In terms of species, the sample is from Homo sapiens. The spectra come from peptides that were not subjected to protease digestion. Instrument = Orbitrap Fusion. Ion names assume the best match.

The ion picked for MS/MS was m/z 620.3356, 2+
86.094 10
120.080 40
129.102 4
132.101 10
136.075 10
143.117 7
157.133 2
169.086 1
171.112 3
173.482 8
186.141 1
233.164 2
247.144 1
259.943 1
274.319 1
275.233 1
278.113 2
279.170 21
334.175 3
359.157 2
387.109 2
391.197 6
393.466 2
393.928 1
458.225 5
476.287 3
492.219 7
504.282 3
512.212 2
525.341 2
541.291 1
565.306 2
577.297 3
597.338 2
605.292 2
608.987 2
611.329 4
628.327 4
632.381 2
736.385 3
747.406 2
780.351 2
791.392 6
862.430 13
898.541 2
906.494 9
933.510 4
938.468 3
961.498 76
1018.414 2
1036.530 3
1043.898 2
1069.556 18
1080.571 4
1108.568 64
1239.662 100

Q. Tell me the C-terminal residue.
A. Leucine or isoleucine (L/I)

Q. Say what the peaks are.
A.
- imm L/I, 86.094
- imm F, 120.080
- y(1), 132.101
- imm Y, 136.075
- a(2), 143.117
- b(2), 171.112
- VF internal, 247.144
- y(2), 279.170
- b(3), 334.175
- KDD internal, 359.157
- b(4), 391.197
- KDDV internal, 458.225
- a(5), 476.287
- b(5), 504.282
- precursor-H2O^2, 611.329
- b(6), 632.381
- y(6), 736.385
- b(7), 747.406
- b(8), 862.430
- y(8), 906.494
- a(9), 933.510
- b(9), 961.498
- y(9), 1069.556
- a(10), 1080.571
- b(10), 1108.568
- precursor, 1239.662

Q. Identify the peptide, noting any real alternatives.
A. GLYGIKDDVFL
Posterior probability: 99%

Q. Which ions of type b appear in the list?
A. b2, b3, b4, b5, b6, b7, b8, b9 and b10.

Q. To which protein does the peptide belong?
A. L-lactate dehydrogenase A chain (LDHA, P00338), residues 279 to 289.